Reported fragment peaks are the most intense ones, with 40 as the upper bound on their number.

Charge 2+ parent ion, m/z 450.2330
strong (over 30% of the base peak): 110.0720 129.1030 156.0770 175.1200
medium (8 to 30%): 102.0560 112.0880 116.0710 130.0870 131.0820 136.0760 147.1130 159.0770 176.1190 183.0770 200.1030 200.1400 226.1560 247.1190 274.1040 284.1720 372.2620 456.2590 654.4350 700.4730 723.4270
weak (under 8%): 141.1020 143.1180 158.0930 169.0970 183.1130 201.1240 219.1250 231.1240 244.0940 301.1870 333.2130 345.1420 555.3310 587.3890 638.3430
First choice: TGDAVTAKH (confident, 99%)
Modified residues: none
Calculated monoisotopic mass: 898.4508 Da
Share of listed intensity explained: 33%
Backbone bonds with an ion: 6 of 8
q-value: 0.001
From protein: Mitochondrial DNA replication protein YHM2 (NCU01689, V5INK3)
Precursor neutral mass: 898.451 Da
Order taken from the database: T1-G2, T6-A7
Marked peaks:
- immonium H, 110.0720
- y1, 156.0770
- b3, 274.1040
- b2, 159.0770
- y4, 456.2590
- a2, 131.0820
- y2, 284.1720
- b4, 345.1420
- int TAK, 301.1870
- int GDA, 244.0940
- y5, 555.3310

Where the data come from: Species sampled: Neurospora crassa. Recorded for this sample: strain: FGSC 2489; genotype: wild type; medium: Vogel's salts, pre-grown on 2% sucrose; treatment: D-xylose; dose: 2 mM; time: 2 minute. The digestion used trypsin. Run on Q Exactive.